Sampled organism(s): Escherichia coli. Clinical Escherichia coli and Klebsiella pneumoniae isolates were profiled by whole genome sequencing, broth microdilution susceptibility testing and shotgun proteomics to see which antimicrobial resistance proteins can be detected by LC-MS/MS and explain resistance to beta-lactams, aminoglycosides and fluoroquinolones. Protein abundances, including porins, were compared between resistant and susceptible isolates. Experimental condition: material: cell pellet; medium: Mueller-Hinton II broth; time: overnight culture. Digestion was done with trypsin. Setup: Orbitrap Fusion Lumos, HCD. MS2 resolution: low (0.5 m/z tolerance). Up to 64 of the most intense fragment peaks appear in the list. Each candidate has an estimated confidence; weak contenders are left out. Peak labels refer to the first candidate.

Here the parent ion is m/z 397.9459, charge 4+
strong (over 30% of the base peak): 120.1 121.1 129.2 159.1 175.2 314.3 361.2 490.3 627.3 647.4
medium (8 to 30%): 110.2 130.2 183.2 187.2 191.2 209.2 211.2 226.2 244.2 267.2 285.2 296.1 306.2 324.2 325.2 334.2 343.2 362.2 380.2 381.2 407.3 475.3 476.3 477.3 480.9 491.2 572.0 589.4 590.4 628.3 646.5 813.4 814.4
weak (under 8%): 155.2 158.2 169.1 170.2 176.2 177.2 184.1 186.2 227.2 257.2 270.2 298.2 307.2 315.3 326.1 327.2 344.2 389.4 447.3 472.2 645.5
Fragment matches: 120.1 is immonium F, 627.3 is y4, 314.3 is y4(2+), 159.1 is immonium W, 175.2 is y1, 361.2 is y2, 490.3 is y3, 628.3 is y4 M+1, 226.2 is b2-H2O, 407.3 is y5(2+), 813.4 is y5, 244.2 is b2, 343.2 is b3, 325.2 is b3-H2O, 306.2 is b6-H2O(2+), 110.2 is immonium H, 491.2 is y3 M+1, 480.9 is y6(2+), 814.4 is y5 M+1, 362.2 is y2 M+1, 158.2 is y1-NH3
Best candidate: DKVSQAFWHEWR (secure, 99%)
Theoretical neutral mass: 1587.7583 Da
Error: -2.4 ppm
Share of listed intensity explained: 52%
Protein: Fumarate reductase flavoprotein subunit (frdA, P00363)
Location: 289-300
Taxon: Escherichia coli